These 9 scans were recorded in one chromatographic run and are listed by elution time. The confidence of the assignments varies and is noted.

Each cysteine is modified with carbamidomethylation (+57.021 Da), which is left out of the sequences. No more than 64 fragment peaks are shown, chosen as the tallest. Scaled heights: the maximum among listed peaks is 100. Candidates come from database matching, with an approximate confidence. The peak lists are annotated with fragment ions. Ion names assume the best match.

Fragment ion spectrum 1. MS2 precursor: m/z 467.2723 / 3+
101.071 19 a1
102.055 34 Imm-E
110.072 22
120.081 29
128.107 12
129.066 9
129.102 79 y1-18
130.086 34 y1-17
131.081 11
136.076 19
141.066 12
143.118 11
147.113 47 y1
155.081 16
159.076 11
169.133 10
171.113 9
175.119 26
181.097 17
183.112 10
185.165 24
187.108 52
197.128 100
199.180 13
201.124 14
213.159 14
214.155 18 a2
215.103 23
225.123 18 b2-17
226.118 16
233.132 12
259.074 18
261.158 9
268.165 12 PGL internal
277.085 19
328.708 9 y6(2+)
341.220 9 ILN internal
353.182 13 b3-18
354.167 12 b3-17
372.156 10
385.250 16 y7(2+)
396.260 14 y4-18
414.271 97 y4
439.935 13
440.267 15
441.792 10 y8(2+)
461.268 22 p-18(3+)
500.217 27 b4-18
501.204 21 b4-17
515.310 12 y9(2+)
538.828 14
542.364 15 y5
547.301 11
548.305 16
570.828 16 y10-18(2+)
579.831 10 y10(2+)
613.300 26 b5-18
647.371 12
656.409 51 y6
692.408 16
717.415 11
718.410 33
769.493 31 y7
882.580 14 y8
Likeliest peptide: QLEM[+15.9949]ILNKPGLK
Assignment confidence: 0.99
Alternative assignments: none
Theoretical neutral mass: 1398.7905 Da | Residues the ladder does not order: Q1-L2, P9-L11

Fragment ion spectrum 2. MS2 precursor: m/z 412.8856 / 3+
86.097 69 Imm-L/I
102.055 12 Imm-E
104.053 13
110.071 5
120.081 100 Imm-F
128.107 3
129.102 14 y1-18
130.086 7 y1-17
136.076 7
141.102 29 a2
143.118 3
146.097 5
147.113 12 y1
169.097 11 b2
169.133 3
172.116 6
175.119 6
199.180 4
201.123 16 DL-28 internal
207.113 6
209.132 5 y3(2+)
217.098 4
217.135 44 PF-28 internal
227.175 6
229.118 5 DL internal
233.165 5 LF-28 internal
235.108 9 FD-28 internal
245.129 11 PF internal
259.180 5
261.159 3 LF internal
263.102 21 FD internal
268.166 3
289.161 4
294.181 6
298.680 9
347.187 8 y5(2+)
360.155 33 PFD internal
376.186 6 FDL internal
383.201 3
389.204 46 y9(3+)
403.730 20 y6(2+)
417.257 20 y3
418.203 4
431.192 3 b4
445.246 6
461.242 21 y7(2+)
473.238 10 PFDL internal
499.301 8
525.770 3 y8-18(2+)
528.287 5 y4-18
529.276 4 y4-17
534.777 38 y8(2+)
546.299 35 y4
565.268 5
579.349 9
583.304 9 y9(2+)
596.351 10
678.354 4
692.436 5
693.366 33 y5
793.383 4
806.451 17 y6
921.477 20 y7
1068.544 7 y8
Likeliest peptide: APFDLFENRK
Assignment confidence: 0.99
Alternative assignments: none
Theoretical neutral mass: 1235.6299 Da | Protein's organism: Homo sapiens | Residues the ladder does not order: N8-R9

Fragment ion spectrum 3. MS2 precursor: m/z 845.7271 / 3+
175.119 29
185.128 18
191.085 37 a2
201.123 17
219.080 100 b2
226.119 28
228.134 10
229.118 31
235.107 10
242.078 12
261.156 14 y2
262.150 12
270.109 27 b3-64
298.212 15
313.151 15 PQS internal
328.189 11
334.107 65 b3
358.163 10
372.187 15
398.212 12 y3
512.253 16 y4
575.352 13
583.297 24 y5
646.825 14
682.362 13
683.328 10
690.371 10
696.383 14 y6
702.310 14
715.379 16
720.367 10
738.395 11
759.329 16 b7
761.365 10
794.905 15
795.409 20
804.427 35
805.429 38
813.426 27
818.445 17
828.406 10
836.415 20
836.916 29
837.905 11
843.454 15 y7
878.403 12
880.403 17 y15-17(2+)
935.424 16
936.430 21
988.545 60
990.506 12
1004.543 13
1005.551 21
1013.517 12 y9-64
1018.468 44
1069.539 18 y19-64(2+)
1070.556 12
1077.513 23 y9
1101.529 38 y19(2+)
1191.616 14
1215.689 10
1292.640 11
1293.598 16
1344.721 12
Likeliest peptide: M[+15.9949]ADPQSIQESQNLSM[+15.9949]FLANHNK
Assignment confidence: 0.90
Alternative assignments: none
Theoretical neutral mass: 2534.1530 Da | Protein's organism: Homo sapiens | Residues the ladder does not order: M1-A2, P4-I7, Q8-L13, S14-M15, N21-K22
Likely also present: TPM[+15.9949]ENIGLQDSLLSR, 2+, precursor 845.42. Ions: 175.119 [y1], 262.150 [y2], 575.352 [y5], 702.310 [b6], 988.545 [y9], 1344.721 [y12]

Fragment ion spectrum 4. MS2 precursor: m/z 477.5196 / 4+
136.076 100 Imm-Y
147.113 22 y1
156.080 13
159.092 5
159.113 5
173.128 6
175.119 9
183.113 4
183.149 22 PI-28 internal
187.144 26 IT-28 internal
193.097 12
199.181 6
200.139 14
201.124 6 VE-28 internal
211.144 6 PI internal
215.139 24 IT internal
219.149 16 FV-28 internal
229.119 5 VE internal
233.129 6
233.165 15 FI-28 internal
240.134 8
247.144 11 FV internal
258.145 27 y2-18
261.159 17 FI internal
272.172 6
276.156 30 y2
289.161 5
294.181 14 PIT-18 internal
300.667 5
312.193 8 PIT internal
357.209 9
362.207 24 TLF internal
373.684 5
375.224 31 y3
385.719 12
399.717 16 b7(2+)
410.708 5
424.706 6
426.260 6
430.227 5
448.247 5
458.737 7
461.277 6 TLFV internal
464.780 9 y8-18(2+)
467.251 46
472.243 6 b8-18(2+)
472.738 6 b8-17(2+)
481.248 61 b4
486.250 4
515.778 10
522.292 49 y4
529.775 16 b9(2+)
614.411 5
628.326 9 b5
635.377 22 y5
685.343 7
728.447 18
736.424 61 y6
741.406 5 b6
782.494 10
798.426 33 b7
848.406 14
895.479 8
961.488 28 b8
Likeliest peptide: KHSQFIGYPITLFVEK
Assignment confidence: 0.99
Alternative assignments: none
Theoretical neutral mass: 1906.0353 Da | Residues the ladder does not order: K1-Q4

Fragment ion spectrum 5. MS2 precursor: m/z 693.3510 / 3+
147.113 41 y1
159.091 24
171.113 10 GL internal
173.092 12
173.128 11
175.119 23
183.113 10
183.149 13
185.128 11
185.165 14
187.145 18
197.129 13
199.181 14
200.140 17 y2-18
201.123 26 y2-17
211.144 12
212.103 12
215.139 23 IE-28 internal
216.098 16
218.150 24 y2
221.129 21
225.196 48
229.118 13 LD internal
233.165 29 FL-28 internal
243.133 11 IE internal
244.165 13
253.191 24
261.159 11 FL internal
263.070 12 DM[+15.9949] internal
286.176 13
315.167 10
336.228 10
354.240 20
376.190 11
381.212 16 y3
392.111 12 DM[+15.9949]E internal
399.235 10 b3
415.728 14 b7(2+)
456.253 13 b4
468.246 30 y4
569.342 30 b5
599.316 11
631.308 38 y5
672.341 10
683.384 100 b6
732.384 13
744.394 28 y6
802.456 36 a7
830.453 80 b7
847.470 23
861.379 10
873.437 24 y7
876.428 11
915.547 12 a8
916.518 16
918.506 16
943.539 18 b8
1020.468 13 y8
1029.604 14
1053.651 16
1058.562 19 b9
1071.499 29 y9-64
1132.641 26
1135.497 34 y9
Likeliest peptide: RIEGLNFLDM[+15.9949]ELYSYAK
Assignment confidence: 0.99
Alternative assignments: none
Theoretical neutral mass: 2077.0190 Da | Protein's organism: Homo sapiens | Residues the ladder does not order: R1-E3

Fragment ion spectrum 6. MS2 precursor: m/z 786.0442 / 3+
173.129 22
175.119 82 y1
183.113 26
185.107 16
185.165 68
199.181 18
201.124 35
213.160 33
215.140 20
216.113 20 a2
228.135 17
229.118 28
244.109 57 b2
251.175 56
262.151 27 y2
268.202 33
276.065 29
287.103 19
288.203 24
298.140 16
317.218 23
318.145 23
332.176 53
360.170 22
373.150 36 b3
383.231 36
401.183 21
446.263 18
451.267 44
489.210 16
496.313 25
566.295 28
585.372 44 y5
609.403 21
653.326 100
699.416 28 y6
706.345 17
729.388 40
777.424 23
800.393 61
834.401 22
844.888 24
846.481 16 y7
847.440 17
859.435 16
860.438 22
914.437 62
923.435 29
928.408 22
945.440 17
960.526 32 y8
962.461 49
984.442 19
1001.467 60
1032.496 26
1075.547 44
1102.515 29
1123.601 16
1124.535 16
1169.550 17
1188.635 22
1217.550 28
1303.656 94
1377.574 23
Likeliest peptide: GWEVVESDLYAM[+15.9949]NFNPIISR
Assignment confidence: 0.90
Alternative assignments: none
Theoretical neutral mass: 2355.1205 Da | Protein's organism: Homo sapiens | Residues the ladder does not order: G1-W2, V4-M12, P16-I18
Likely also present: VLGPYTFSICDTSNFSDYIR, 3+, precursor 785.70. Ions: 213.160 [b2], 288.203 [y2], 451.267 [y3], 566.295 [y4], 653.326 [y5], 800.393 [y6], 914.437 [y7], 1001.467 [y8], 1102.515 [y9], 1217.550 [y10], 1377.574 [y11]

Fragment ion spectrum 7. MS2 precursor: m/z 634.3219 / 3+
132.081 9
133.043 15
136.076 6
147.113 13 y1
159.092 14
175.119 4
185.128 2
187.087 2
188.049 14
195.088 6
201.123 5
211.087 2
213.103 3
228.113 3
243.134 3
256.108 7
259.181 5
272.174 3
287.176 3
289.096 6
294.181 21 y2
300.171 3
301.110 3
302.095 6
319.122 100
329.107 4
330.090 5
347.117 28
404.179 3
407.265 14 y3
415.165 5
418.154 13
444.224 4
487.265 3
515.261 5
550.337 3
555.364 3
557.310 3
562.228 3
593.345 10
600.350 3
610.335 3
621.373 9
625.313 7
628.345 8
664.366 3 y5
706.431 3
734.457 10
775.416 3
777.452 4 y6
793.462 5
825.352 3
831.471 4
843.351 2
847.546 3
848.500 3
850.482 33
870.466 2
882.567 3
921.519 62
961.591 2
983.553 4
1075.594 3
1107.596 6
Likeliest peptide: M[+15.9949]SATFIGNNTAIQELFK
Assignment confidence: 0.90
Alternative assignments: none
Theoretical neutral mass: 1899.9400 Da | Protein's organism: Homo sapiens | Residues the ladder does not order: M1-A11, Q13-E14

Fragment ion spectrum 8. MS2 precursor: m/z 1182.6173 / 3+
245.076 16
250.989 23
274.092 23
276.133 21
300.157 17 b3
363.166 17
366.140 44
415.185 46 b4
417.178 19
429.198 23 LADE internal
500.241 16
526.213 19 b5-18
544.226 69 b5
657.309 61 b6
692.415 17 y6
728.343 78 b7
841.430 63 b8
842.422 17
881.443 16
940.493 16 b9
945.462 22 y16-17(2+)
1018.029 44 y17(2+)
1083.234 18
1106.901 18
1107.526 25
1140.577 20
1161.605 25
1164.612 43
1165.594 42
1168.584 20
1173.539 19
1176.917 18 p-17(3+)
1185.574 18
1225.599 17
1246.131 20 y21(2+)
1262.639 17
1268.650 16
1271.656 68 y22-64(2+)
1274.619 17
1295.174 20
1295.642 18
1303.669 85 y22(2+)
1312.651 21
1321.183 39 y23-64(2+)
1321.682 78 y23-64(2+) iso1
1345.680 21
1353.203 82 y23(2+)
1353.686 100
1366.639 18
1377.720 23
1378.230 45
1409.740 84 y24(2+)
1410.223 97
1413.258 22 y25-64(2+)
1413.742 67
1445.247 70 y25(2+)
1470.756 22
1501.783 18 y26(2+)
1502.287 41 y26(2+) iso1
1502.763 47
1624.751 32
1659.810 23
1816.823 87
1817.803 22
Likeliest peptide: DLADELALVDVIEDKLKGEM[+15.9949]M[+15.9949]DLQHGSLFLR
Assignment confidence: 0.90
Alternative assignments: none
Theoretical neutral mass: 3544.7793 Da | Protein's organism: Homo sapiens | Residues the ladder does not order: D1-A3, V11-D14, K15-H25, G26-R31

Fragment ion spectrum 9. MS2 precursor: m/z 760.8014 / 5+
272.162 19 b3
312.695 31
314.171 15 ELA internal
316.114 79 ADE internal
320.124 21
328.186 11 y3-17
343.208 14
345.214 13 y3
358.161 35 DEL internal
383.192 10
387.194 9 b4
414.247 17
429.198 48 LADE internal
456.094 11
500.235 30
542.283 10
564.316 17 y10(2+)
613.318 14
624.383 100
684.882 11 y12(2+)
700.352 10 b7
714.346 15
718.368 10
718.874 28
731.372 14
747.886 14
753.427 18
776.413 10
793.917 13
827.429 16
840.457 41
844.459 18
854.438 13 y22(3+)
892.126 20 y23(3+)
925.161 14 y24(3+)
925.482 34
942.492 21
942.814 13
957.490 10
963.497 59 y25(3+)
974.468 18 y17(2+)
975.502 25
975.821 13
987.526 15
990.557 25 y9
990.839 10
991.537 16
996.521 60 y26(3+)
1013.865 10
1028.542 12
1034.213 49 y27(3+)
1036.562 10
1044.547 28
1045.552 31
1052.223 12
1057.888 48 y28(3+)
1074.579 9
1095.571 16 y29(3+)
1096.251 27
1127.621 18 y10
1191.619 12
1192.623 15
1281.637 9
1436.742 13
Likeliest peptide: SLADELALVDVLEDKLKGEM[+15.9949]MDLQHGSLFLQTPK
Assignment confidence: 0.45
Alternative assignments: SLADELALVDVLEDKLKGEMM[+15.9949]DLQHGSLFLQTPK (confidence 0.45)
The peaks do not settle the modification site.
Protein's organism: Homo sapiens

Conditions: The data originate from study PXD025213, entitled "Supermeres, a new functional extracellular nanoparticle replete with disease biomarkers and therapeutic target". The sample under study is from Homo sapiens. Proteins were cut into peptides with trypsin. Spectra from Q Exactive Plus, fragmentation method HCD.